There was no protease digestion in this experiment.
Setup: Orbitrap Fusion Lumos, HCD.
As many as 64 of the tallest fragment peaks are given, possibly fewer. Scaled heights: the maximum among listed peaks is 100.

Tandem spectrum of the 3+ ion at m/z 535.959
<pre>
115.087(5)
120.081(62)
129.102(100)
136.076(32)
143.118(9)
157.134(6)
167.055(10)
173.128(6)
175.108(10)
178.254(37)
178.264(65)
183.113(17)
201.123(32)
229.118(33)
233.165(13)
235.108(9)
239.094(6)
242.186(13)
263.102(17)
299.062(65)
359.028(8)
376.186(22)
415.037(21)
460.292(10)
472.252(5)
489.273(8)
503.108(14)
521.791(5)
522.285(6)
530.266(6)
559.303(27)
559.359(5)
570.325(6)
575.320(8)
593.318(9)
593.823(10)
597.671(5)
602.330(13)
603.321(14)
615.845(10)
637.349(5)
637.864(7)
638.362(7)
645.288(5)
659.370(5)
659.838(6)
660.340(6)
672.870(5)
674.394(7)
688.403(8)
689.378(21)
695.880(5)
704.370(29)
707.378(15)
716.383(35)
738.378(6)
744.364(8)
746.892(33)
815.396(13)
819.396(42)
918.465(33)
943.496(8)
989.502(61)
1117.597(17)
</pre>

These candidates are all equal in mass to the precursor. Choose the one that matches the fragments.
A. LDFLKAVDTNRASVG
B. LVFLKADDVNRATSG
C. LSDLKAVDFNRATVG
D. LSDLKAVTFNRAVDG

Answer: A (LDFLKAVDTNRASVG).

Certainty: near certain, 99%
Explained peaks:
120.081,immonium F
989.502,y10
819.396,y8
716.383,b13^2
918.465,y9
746.892,y14^2
229.118,b2
201.123,a2
704.370,y7
559.303,b10^2
376.186,b3
689.378,y13^2
1117.597,b10
263.102,internal DF
707.378,b13-H2O^2
603.321,y6
242.186,internal LK
615.845,y12^2
175.108,y2
460.292,internal FLKA
235.108,internal DF-CO
489.273,b4
688.403,b6
738.378,y14-NH3^2
637.349,b11^2
472.252,y5-NH3
672.870,b12^2